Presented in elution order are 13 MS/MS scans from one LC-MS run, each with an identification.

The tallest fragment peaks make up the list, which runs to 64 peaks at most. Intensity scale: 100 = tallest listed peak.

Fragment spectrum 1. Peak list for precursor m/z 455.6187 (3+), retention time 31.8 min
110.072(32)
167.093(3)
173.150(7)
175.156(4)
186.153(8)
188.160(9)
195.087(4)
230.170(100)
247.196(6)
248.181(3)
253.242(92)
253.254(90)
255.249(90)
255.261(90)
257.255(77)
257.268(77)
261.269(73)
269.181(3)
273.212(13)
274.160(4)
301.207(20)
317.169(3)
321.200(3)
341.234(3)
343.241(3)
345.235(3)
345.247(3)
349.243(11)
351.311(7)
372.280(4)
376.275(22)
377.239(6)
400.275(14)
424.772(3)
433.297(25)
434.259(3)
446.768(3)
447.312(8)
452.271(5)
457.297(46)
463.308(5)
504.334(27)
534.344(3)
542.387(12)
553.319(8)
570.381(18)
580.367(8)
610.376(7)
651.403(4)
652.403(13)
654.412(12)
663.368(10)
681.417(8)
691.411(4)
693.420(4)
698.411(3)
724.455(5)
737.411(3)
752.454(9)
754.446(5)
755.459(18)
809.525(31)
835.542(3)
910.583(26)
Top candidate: (+229.16)-AVGIPGHGAK(+229.16)
Posterior probability: 0.99
Lower-ranked matches: -
Marked peaks:
230.170 intact tag
457.297 b(3)
110.072 H immonium
504.334 y(3)
376.275 y(1)
301.207 b(1)
570.381 b(4)
400.275 b(2)
273.212 a(1)
542.387 a(4)
447.312 y(2)
724.455 b(6)
372.280 a(2)
698.411 y(5)
321.200 y(4)(2+)

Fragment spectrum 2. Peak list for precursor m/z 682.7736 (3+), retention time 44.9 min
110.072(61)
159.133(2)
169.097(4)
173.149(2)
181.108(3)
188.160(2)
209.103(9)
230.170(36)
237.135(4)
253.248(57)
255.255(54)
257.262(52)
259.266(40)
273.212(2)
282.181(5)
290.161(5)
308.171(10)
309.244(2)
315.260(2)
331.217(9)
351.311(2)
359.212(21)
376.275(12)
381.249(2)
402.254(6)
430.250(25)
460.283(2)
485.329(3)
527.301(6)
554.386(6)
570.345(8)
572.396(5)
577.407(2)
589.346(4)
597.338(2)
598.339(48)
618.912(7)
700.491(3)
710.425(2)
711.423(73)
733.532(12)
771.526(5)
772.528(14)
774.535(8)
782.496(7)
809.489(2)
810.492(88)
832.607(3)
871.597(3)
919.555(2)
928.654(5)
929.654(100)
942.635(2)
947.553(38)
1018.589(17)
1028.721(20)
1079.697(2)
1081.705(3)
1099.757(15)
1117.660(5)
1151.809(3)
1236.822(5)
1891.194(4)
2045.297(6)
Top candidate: (+229.16)-EAPAIVHAVPVK(+229.16)K(+229.16)
Posterior probability: 0.99
Lower-ranked matches: -
Marked peaks:
929.654 y(4)
810.492 b(6)
711.423 b(5)
110.072 H immonium
598.339 b(4)
947.553 b(7)
230.170 intact tag
430.250 b(2)
359.212 b(1)
1028.721 y(5)
1018.589 b(8)
1099.757 y(6)
733.532 y(2)
376.275 y(1)
308.171 internal VHA
209.103 internal HA
331.217 a(1)
570.345 a(4)
618.912 y(7)(2+)
782.496 a(6)
554.386 internal PVK(+229.16)
527.301 b(3)
402.254 a(2)
1236.822 y(7)
1117.660 b(9)
282.181 internal PAI
237.135 internal VH
169.097 internal AP
589.346 internal PAIVHA
181.108 internal HA-28
832.607 y(3)
381.249 internal PAIV
919.555 a(7)

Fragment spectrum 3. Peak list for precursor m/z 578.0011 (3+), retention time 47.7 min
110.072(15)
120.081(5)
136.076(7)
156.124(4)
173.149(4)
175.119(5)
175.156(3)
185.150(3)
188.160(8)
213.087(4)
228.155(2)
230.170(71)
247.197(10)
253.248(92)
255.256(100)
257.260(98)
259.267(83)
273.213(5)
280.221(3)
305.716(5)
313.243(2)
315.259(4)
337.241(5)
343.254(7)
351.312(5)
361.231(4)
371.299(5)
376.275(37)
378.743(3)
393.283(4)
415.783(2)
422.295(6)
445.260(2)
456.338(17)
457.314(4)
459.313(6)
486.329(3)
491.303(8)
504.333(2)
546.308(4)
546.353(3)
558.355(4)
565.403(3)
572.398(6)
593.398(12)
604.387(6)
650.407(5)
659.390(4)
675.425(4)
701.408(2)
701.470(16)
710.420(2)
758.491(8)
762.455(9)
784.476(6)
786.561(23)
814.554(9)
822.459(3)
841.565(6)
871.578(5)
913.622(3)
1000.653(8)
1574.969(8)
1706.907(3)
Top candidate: (+229.16)-LLHQYPDIM(+15.99)K(+229.16)
Posterior probability: 0.90
Lower-ranked matches: -
Marked peaks:
230.170 intact tag
376.275 y(1)
456.338 b(2)
110.072 H immonium
593.398 b(3)
136.076 Y immonium
343.254 b(1)
572.398 y(3)-64
459.313 y(2)-64
784.476 y(5)-64
361.231 b(4)(2+)
315.259 a(1)
565.403 a(3)

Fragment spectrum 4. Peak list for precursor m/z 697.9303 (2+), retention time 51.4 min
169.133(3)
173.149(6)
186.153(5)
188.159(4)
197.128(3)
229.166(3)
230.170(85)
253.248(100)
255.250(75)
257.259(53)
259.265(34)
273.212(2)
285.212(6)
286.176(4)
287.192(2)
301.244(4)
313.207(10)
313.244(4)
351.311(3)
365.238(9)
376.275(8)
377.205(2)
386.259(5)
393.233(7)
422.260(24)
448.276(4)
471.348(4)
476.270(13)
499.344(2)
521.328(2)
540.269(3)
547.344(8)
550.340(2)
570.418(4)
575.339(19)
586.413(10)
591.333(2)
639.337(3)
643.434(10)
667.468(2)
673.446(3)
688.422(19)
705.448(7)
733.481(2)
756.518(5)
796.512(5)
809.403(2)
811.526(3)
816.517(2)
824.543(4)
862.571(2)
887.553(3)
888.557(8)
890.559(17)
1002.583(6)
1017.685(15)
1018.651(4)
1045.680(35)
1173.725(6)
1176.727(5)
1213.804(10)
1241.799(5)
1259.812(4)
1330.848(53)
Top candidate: (+229.16)-M(+15.99)YVLK(+229.16)PVA
Posterior probability: 0.90
Lower-ranked matches: -
Marked peaks:
230.170 intact tag
1045.680 b(5)-64
575.339 b(3)-64
688.422 b(4)-64
476.270 b(2)-64
643.434 y(4)
756.518 y(5)
1241.799 b(7)-64
286.176 y(3)
1018.651 y(7)
639.337 b(3)
540.269 b(2)
377.205 b(1)

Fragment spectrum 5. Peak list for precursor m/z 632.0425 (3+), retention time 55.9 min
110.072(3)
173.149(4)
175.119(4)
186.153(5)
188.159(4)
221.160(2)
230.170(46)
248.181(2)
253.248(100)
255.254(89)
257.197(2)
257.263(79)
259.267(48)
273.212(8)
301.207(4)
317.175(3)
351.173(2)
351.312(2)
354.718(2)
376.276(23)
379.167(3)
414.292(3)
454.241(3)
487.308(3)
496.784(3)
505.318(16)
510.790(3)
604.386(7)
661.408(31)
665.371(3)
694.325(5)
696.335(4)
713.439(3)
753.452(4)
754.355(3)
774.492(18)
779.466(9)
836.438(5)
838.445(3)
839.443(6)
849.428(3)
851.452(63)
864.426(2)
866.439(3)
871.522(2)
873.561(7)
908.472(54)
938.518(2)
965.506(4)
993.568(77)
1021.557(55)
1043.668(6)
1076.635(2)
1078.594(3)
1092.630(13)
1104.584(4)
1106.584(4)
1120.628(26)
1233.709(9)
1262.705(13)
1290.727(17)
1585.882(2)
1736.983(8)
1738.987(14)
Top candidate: [+229.1629]-C[+45.9877]K[+229.1629]DGIVLGVEK[+229.1629]
Posterior probability: 0.90
Lower-ranked matches: -
Marked peaks:
993.568 a(5)
851.452 b(3)
1021.557 b(5)
908.472 b(4)
230.170 intact tag
661.408 y(4)
1120.628 b(6)
376.276 y(1)
774.492 y(5)
1290.727 b(8)
505.318 y(2)
1092.630 a(6)
1233.709 b(7)
604.386 y(3)
873.561 y(6)
1043.668 y(8)
487.308 y(2)-18
379.167 b(1)
351.173 a(1)

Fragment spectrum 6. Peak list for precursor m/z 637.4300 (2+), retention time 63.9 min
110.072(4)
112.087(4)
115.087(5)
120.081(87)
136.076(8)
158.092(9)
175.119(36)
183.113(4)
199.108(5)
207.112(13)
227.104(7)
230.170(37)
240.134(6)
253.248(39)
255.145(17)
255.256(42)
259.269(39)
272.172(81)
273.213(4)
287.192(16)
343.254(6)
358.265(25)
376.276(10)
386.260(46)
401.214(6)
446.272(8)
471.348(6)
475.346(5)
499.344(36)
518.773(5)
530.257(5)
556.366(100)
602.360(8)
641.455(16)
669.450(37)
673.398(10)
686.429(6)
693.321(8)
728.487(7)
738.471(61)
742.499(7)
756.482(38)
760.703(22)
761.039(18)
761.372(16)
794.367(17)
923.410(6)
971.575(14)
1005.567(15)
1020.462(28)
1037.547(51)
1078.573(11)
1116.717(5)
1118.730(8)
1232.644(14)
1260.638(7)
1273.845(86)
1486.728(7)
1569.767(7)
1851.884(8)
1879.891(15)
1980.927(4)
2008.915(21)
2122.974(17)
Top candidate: (+229.16)-LTLELVK(+229.16)
Posterior probability: 0.90
Lower-ranked matches: -
Marked peaks:
1273.845 precursor
230.170 intact tag
358.265 y(1)-18
376.276 y(1)
343.254 b(1)
686.429 b(4)
475.346 y(2)

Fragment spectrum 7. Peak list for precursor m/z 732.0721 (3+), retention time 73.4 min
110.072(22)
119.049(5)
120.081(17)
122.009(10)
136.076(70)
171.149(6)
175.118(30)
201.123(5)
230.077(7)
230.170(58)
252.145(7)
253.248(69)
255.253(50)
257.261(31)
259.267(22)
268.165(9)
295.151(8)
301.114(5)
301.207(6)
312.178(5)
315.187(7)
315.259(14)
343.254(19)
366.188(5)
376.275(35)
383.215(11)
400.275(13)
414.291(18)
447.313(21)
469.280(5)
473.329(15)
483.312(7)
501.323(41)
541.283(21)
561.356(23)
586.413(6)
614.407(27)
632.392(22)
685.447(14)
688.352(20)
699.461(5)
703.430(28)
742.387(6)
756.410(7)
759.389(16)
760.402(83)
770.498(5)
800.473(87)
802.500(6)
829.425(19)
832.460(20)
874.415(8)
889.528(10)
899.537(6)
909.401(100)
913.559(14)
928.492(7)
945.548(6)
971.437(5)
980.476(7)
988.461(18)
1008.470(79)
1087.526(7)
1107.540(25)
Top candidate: [+229.1629]-AVTSGDC[+45.9877]VVVVSVAANAK[+229.1629]
Posterior probability: 0.90
Lower-ranked matches: -
Marked peaks:
909.401 b(7)
760.402 b(6)
1008.470 b(8)
230.170 intact tag
501.323 b(3)
376.275 y(1)
703.430 y(5)
1107.540 b(9)
561.356 y(3)
632.392 y(4)
447.313 y(2)
473.329 a(3)
400.275 b(2)
889.528 y(7)
980.476 a(8)
483.312 b(3)-18
802.500 y(6)
742.387 b(6)-18
301.207 b(1)

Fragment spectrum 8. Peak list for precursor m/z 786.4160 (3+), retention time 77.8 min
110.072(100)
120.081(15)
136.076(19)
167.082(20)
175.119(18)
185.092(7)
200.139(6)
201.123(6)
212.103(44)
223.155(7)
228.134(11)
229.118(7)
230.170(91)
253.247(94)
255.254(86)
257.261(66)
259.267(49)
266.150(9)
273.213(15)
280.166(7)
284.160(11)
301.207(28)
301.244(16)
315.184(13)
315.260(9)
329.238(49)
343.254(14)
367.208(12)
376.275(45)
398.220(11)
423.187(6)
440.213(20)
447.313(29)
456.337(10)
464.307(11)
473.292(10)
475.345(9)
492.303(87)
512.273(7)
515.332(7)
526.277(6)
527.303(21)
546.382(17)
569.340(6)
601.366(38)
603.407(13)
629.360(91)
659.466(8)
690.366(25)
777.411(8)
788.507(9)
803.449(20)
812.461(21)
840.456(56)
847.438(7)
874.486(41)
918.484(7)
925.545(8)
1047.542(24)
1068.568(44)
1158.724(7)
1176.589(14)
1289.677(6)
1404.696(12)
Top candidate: [+229.1629]-VYHPNIDLEGNVC[+45.9877]LNILR
Posterior probability: 0.90
Lower-ranked matches: -
Marked peaks:
110.072 H immonium
629.360 b(3)
230.170 intact tag
492.303 b(2)
840.456 b(5)
329.238 b(1)
1068.568 b(7)
601.366 a(3)
1047.542 y(9)
812.461 a(5)
440.213 internal PNID
136.076 Y immonium
175.119 y(1)
301.244 a(1)
1176.589 y(10)
315.184 b(3)(2+)
1404.696 y(12)
464.307 a(2)
777.411 y(6)
515.332 y(4)
1289.677 y(11)
526.277 b(7)-17(2+)

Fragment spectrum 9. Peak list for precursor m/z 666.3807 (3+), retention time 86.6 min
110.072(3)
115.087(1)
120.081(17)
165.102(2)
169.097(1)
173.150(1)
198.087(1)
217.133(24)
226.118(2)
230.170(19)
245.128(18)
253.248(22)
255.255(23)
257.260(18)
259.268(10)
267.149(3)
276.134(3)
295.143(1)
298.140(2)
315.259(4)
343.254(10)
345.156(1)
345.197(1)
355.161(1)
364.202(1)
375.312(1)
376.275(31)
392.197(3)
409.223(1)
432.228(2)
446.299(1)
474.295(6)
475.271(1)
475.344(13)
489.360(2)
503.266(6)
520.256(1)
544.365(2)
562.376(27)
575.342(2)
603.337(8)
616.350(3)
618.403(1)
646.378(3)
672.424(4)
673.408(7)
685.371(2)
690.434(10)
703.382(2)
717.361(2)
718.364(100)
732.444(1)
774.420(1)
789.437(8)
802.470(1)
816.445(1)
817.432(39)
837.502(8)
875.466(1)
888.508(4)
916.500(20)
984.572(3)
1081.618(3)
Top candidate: (+229.16)-LMEDVVPFFQSVK(+229.16)
Posterior probability: 0.99
Lower-ranked matches: -
Marked peaks:
718.364 b(4)
817.432 b(5)
376.275 y(1)
562.376 y(3)
217.133 internal PF-28
916.500 b(6)
230.170 intact tag
245.128 internal PF
120.081 F immonium
475.344 y(2)
343.254 b(1)
690.434 y(4)
837.502 y(5)
789.437 a(5)
603.337 b(3)
673.408 y(4)-17
474.295 b(2)
672.424 y(4)-18
315.259 a(1)
888.508 a(6)
276.134 internal FQ
1081.618 y(7)
392.197 internal PFF
267.149 internal FF-28
984.572 y(6)
575.342 a(3)
544.365 y(3)-18
520.256 internal PFFQ
446.299 a(2)
295.143 internal FF

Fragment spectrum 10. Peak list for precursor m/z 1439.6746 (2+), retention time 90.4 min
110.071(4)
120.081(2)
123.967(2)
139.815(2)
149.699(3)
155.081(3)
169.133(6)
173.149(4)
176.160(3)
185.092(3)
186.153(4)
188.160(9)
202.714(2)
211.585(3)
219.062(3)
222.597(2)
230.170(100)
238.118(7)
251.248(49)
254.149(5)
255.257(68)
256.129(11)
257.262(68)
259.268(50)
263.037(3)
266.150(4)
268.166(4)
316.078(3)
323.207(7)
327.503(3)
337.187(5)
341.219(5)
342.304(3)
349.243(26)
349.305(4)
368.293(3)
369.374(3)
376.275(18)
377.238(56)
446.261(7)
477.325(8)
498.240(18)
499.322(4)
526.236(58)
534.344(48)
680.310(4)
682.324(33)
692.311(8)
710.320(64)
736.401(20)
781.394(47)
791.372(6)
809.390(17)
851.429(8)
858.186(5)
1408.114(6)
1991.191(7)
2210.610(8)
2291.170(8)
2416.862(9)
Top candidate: [+229.1629]-FC[+45.9877]PSVPGTLC[+45.9877]APVGTFEDSDGTK[+229.1629]
Posterior probability: 0.90
Lower-ranked matches: -
Marked peaks:
230.170 intact tag
710.320 b(4)
526.236 b(2)
377.238 b(1)
534.344 y(3)
781.394 a(5)
682.324 a(4)
349.243 a(1)
736.401 y(5)
498.240 a(2)
376.275 y(1)
809.390 b(5)
256.129 internal PGT
692.311 b(4)-18
477.325 y(2)
851.429 y(6)
238.118 internal PGT-18
791.372 b(5)-18
254.149 internal VPG
268.166 internal APV
120.081 F immonium

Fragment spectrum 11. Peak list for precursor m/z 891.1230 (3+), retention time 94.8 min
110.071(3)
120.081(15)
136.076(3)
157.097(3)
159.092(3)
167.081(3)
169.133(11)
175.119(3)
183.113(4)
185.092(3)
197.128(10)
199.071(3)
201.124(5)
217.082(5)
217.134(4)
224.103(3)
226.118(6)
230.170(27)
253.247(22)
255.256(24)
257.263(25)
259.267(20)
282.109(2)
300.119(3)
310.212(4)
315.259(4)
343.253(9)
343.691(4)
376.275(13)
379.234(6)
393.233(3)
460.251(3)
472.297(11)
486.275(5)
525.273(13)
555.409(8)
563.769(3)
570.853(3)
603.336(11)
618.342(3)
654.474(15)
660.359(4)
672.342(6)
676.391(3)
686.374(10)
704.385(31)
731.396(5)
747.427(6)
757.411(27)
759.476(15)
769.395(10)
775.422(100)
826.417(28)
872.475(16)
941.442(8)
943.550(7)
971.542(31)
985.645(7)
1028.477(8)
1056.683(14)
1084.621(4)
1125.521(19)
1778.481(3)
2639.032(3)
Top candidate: [+229.1629]-IEMTAPVLSEVFPSDGPFC[+45.9877]K[+229.1629]
Posterior probability: 0.90
Lower-ranked matches: -
Marked peaks:
775.422 b(5)
971.542 b(7)
704.385 b(4)
826.417 y(5)
757.411 b(5)-18
230.170 intact tag
1125.521 y(8)
872.475 b(6)
120.081 F immonium
376.275 y(1)
525.273 y(2)
169.133 internal PV-28
603.336 b(3)
472.297 b(2)
769.395 y(4)
686.374 b(4)-18
197.128 internal PV
343.253 b(1)
1028.477 y(7)
941.442 y(6)
943.550 a(7)
672.342 y(3)
747.427 a(5)
217.082 internal SE
201.124 internal LS
183.113 internal LS-18
315.259 a(1)
1084.621 b(8)
310.212 internal PVL
185.092 internal PS
157.097 internal PS-28
676.391 a(4)
199.071 internal SE-18
167.081 internal PS-18
300.119 internal PSD
282.109 internal PSD-18

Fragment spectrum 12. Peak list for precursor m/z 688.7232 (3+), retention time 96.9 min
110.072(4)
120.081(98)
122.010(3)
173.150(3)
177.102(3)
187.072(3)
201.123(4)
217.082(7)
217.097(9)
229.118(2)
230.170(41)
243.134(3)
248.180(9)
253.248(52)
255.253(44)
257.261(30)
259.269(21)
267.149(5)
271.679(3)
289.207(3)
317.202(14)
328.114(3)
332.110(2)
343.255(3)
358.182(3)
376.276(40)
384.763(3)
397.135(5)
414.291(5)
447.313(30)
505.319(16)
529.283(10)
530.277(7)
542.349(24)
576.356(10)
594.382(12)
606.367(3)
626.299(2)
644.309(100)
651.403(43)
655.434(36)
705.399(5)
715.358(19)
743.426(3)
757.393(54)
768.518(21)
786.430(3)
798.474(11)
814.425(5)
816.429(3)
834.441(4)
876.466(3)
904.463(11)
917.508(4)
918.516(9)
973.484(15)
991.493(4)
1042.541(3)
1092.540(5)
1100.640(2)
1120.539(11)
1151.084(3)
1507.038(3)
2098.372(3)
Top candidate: [+229.1629]-LAQLLC[+45.9877]LSLEEAEK[+229.1629]
Posterior probability: 0.90
Lower-ranked matches: -
Marked peaks:
230.170 intact tag
376.276 y(1)
655.434 b(4)
542.349 b(3)
768.518 b(5)
505.319 y(2)
576.356 y(3)
414.291 b(2)
705.399 y(4)
834.441 y(5)
917.508 b(6)
343.255 b(1)
816.429 y(5)-18

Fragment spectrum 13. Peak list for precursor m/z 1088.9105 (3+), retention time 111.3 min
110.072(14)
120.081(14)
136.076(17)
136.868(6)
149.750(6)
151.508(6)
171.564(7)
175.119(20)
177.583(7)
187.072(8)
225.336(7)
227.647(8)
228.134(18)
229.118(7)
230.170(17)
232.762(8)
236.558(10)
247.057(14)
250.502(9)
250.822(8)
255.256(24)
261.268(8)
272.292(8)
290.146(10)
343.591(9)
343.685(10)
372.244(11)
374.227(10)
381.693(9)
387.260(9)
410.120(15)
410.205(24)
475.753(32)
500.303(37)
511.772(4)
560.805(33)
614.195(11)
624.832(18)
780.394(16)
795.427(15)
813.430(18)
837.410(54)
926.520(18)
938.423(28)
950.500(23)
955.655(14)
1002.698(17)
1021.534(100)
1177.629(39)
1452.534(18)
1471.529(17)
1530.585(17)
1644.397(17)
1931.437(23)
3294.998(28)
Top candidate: (+229.16)-FGGMGTGLAVGAVAGVLGGIALVEGAEYVEDR
Posterior probability: 0.90
Lower-ranked matches: -
Marked peaks:
1021.534 b(9)
837.410 b(7)
1177.629 b(11)
938.423 y(8)
950.500 b(8)
175.119 y(1)
228.134 internal AVG
230.170 intact tag
136.076 Y immonium
780.394 b(6)
120.081 F immonium
290.146 y(2)

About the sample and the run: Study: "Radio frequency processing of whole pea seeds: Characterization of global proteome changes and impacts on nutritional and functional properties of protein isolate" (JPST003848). The sample was sourced from Lathyrus oleraceus subsp. oleraceus. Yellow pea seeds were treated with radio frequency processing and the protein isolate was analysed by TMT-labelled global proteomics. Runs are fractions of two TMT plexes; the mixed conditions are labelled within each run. Conditions of this sample: material: seed protein isolate. Protein cleavage by trypsin. MS/MS acquired on Q Exactive.